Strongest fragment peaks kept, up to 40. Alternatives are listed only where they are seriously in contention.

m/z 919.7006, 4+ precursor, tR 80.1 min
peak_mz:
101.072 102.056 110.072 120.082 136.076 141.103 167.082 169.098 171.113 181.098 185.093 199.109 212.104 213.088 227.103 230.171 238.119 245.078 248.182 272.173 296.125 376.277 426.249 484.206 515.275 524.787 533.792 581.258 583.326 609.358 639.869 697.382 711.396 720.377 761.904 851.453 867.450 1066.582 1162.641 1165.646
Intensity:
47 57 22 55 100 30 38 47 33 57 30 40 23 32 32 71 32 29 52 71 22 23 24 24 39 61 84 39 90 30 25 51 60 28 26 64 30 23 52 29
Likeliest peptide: [+229.1629]-LEHLESQVLDEQTYQEDEPTIAS[+79.9663]PVGWPR
Estimated probability: 0.90
Mods: a TMT 6/10/11-plex tag on the N-terminus and phosphorylation on S23
Explained intensity: 72%
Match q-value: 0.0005
Protein match: Transcription factor ETV6 (Etv6, P97360)
Protein positions: 430-458
Taxon: Mus musculus
Order not fixed by the main ion series: L1-H3, L4-E5, S6-Q7, Q12-S23, P24-V25, G26-W27, P28-R29
What each peak is:
Imm-Q: 101.072
Imm-E: 102.056
Imm-H: 110.072
Imm-Y: 136.076
int. PT-CO: 171.113
int. PT-H2O: 181.098
int. PT: 199.109
int. EP: 227.103
whole tag: 230.171
int. DE: 245.078
y2: 272.173
b5^2: 426.249
y4: 515.275
b7-H2O^2: 524.787
b7^2: 533.792
b8^2: 583.326
b3: 609.358
b9^2: 639.869
b10^2: 697.382
y6: 711.396
b11^2: 761.904
y8-H3PO4: 851.453
b13-H2O^2: 867.450
b7: 1066.582
y11-H3PO4: 1162.641
b8: 1165.646

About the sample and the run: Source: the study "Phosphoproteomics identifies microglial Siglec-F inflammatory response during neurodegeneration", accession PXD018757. The origin of the sample is Mus musculus. Recorded for this sample: method: TMT labelled, phosphopeptide enrichment, LC-MS/MS. Protease: trypsin. Which fragmentation method? HCD.